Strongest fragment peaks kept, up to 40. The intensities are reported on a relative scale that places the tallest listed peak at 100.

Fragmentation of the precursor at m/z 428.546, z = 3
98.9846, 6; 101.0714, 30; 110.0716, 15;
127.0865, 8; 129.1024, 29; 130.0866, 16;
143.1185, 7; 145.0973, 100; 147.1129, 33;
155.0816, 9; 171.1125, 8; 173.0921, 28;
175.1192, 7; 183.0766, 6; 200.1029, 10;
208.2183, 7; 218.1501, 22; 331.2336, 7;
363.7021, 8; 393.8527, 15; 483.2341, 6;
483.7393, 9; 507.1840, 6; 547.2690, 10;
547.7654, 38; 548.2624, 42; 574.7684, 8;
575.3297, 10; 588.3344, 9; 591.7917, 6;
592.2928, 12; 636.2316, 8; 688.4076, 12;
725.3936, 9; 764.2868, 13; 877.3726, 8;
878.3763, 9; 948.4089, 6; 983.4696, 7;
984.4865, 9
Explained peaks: 147.1129 [y1 +K], 218.1501 [y2 +A], 331.2336 [y3 +L], 588.3344 [y5 +EQ], 725.3936 [y6 +H], 591.7917 [y10++], 173.0921 [b2 +TA], 129.1024 [y1-H2O], 130.0866 [y1-NH3], 483.2341 [y8-H2O++], 547.2690 [y9-H2O++], 155.0816 [b2-H2O], 145.0973 [a2], 200.1029 [AQ internal], 101.0714 [imm(Q)], 110.0716 [imm(H)]
Potential peptides:
* TAQEEHEQLAK (secure)
Monoisotopic mass: 1282.6153 Da; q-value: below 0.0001; Measured neutral mass: 1282.616 Da; Order taken from the database: Q3-E5, E7-Q8

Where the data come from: Sample organism: Amycolatopsis mediterranei S699. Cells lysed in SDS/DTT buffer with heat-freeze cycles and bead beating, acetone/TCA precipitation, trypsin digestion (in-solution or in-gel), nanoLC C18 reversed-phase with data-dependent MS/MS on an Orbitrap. Experimental condition: material: cells. Digested with trypsin. Measured on Q Exactive.